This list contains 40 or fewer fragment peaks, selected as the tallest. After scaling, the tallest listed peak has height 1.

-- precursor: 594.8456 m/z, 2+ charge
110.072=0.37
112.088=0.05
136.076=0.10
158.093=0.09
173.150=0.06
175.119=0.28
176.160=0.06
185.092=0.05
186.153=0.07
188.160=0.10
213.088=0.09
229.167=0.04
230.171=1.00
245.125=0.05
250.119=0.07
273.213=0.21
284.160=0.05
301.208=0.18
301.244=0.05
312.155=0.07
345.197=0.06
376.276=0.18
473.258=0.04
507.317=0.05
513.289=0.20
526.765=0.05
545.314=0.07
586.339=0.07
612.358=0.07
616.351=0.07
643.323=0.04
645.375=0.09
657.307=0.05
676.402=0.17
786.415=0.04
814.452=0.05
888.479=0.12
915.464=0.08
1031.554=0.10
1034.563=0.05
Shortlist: {"(+229.16)-APDVTTLSR": 0.99}
Modified residues: a TMT 6/10/11-plex tag on the N-terminus | Chemical formula: C48[13C]4H90N13[15N]O17 | Calculated monoisotopic mass: 1187.6713 Da | Error: +4.5 ppm | Explained intensity: 54% | Cleavages seen: 5 of 8 | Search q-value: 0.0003 | Protein: Nicastrin (Ncstn, P57716)
Interpreted peaks: 230.171 whole tag, 175.119 y1, 273.213 a1, 513.289 b3, 301.208 b1, 676.402 y6, 888.479 y8, 158.093 y1-NH3, 612.358 b4, 312.155 internal PDV, 814.452 b6, 245.125 y2-NH3, 112.088 immonium R-NH3

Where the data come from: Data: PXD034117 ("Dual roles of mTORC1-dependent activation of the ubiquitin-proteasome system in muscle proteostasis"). The specimen is from Mus musculus. Experimental condition: material: skeletal muscle. The protease here was trypsin. Instrument | Q Exactive HF.